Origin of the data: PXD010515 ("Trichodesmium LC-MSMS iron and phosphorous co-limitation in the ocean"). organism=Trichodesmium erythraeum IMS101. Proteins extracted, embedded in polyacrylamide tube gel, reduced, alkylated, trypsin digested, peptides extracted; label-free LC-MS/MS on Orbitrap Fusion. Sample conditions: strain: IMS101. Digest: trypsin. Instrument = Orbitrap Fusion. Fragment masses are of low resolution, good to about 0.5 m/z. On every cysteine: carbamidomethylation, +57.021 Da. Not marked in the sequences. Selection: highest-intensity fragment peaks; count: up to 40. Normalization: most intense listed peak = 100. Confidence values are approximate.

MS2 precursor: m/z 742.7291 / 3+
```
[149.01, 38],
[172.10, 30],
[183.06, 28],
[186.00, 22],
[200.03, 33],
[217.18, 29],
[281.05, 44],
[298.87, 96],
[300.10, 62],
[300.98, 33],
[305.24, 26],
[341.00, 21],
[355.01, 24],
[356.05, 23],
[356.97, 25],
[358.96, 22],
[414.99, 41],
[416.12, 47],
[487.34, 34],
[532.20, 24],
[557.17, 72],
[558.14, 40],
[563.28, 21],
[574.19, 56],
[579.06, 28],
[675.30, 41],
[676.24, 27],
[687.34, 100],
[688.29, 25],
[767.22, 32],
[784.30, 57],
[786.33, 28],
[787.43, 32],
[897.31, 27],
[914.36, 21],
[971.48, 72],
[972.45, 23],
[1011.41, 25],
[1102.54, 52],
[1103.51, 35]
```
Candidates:
1. QVPCLADINIMGQVLSALGAR - almost certain, 99%
Chemical formula: C95H164N28O29S2
Calculated mass: 2225.1660 Da
Matched intensity: 45%
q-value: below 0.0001
Organism: Trichodesmium erythraeum
Measured neutral mass: 2225.165 Da
Interpreted peaks:
```
[149.01, 38] (?),
[172.10, 30] (?),
[183.06, 28] (?),
[186.00, 22] (?),
[200.03, 33] (a2+),
[217.18, 29] (?),
[281.05, 44] (?),
[298.87, 96] (?),
[300.10, 62] (?),
[300.98, 33] (?),
[305.24, 26] (?),
[341.00, 21] (?),
[355.01, 24] (?),
[356.05, 23] (?),
[356.97, 25] (?),
[358.96, 22] (?),
[414.99, 41] (?),
[416.12, 47] (y4+),
[487.34, 34] (y5+),
[532.20, 24] (?),
[557.17, 72] (?),
[558.14, 40] (?),
[563.28, 21] (b10++),
[574.19, 56] (y6+),
[579.06, 28] (?),
[675.30, 41] (?),
[676.24, 27] (?),
[687.34, 100] (y7+),
[688.29, 25] (y7+ isotope),
[767.22, 32] (b7-NH3+),
[784.30, 57] (b7+),
[786.33, 28] (y8+),
[787.43, 32] (?),
[897.31, 27] (b8+),
[914.36, 21] (y9+),
[971.48, 72] (y10+),
[972.45, 23] (y10+ isotope),
[1011.41, 25] (b9+),
[1102.54, 52] (y11+),
[1103.51, 35] (y11+ isotope)
```